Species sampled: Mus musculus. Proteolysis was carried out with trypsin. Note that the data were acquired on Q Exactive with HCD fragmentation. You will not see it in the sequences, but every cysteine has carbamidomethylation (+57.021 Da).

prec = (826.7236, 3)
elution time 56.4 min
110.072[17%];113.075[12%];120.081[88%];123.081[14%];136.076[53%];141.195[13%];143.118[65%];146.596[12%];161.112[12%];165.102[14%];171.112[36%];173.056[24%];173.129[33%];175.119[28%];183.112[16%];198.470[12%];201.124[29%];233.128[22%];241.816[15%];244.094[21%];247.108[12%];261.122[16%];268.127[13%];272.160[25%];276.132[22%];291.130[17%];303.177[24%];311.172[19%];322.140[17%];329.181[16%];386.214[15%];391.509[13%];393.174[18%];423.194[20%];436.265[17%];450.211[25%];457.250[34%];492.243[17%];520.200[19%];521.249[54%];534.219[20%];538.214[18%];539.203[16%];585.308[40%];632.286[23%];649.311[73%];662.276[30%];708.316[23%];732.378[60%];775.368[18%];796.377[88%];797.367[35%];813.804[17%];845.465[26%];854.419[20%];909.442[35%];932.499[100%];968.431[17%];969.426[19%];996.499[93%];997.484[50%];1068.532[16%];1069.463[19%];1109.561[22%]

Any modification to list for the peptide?
Reportable modification: yes; oxidation on M20.

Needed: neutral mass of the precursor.
Taking the proton mass 1.00728 off the m/z and then multiplying by 3 gives 2477.149 Da.

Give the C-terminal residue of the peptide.
Arginine, R.

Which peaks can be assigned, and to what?
175.119 -> y1+; 303.177 -> y2+; 450.211 -> y3+; 521.249 -> y4+; 649.311 -> y5+; 796.377 -> y6+; 996.499 -> y8+; 1109.561 -> y9+; 171.112 -> b2+; 272.160 -> b3+; 329.181 -> b4+; 492.243 -> b5+; 708.316 -> b7+; 968.431 -> b9+; 386.214 -> y3-CH4SO+; 457.250 -> y4-CH4SO+; 585.308 -> y5-CH4SO+; 632.286 -> y5-NH3+; 732.378 -> y6-CH4SO+; 845.465 -> y7-CH4SO+; 932.499 -> y8-CH4SO+; 311.172 -> b4-H2O+; 143.118 -> a2+; 173.056 -> GD internal; 173.129 -> VT-CO internal; 183.112 -> VT-H2O internal; 201.124 -> VT internal; 233.128 -> PY-CO internal; 244.094 -> DQ internal; 261.122 -> PY internal; 276.132 -> FQ internal; 322.140 -> TGY internal; 534.219 -> PYTGD internal; 662.276 -> PYTGDQ internal; 120.081 -> immonium F; 136.076 -> immonium Y; 969.426 -> b9+ M+1

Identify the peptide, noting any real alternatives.
AVTGYTDPYTGDQISLFQAM[Oxidation]QR
Estimated confidence: confident